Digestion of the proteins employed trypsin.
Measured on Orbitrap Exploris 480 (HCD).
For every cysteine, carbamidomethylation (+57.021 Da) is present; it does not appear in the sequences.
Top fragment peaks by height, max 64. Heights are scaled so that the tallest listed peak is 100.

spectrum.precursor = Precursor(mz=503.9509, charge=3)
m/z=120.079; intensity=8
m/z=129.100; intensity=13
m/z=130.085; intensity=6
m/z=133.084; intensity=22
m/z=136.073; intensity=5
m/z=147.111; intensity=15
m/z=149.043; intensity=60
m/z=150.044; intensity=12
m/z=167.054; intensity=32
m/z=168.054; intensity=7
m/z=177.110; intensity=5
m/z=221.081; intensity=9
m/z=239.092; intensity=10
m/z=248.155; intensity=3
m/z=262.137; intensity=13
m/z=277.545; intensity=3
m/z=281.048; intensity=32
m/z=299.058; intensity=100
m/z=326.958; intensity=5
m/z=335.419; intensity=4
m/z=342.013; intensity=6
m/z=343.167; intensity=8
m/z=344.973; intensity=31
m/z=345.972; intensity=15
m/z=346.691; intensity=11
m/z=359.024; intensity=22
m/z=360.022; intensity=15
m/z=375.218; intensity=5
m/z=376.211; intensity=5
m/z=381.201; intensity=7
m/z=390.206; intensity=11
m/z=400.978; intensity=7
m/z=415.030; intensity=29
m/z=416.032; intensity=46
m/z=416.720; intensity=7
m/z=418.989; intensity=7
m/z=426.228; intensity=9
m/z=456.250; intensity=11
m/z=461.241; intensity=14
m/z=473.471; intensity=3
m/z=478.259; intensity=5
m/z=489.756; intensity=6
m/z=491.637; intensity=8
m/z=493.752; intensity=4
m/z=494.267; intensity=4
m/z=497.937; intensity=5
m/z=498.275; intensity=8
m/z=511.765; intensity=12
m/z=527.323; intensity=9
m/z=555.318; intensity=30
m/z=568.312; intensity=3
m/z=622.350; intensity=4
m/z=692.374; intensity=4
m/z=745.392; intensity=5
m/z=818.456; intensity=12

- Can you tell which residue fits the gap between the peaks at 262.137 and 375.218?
  Delta = 113.081; match: leucine or isoleucine (L/I) (residue mass 113.084).

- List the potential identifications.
  RADLVHSAATLLDK
Probability: 0.99

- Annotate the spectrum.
    555.32 b5
  147.11 y1
  461.24 b9(2+)
  129.10 y1-18
  262.14 y2
  818.46 y8
  511.77 b10(2+)
  346.69 b6(2+)
  456.25 b4
  390.21 b7(2+)
  527.32 a5
  498.28 precursor-17(3+)
  343.17 b3
  416.72 b8-18(2+)
  381.20 b7-18(2+)
  130.09 y1-17
  478.26 y9(2+)
  497.94 precursor-18(3+)
  375.22 y3
  692.37 b6
  568.31 b11(2+)

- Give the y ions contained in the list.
  y1, y2, y3, y8 and y9.

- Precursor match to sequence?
  The calculated m/z equals 503.9510; accordingly, the error equals -0.1 ppm.

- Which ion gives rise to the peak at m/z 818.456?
  Assignment for m/z 818.456: y8, i.e. the last 8 residues (SAATLLDK), charge 1+.